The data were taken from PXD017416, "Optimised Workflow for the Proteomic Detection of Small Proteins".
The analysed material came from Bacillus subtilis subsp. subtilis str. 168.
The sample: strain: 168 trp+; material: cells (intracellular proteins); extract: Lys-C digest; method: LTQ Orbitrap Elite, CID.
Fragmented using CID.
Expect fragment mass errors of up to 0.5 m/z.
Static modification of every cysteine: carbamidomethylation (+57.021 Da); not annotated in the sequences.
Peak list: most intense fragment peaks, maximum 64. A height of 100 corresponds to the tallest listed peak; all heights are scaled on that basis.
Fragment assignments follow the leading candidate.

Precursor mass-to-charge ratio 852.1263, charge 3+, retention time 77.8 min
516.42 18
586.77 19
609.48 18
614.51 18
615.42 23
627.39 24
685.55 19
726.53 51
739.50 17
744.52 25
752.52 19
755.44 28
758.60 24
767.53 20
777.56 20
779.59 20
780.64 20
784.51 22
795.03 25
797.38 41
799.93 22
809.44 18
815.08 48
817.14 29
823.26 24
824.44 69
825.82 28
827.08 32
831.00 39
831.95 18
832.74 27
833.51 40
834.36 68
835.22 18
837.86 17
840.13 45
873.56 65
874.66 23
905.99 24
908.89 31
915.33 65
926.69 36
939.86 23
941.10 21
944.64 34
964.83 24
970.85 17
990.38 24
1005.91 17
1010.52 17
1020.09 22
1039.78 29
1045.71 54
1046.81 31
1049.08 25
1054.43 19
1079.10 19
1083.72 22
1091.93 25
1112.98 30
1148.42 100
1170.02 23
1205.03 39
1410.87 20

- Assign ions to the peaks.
  516.42 y5, 615.42 y6, 744.52 y7, 873.56 y8, 944.64 y9, 1045.71 y10, 758.60 y14^2, 815.08 y15^2, 915.33 y17^2, 964.83 y18^2, 627.39 b6, 726.53 b7, 926.69 b9, 1039.78 b10, 1410.87 b13, 755.44 b14^2, 970.85 b18^2, 1020.09 b19^2, 1112.98 b21^2, 1148.42 b22^2, 1205.03 b23^2, 609.48 b6-H2O, 779.59 b8-H2O, 832.74 b16-H2O^2, 905.99 b17^2 or y17-H2O^2, 874.66 y8 13C, 1046.81 y10 13C

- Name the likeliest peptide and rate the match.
  1. VSLVDLVAELNQEVTAEEVNAALK: 99%

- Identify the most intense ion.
  The signal at m/z 1148.42 corresponds to b22^2, namely the first 22 residues (VSLVDLVAELNQEVTAEEVNAA), charge 2+.

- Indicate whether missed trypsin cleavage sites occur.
  No missed sites.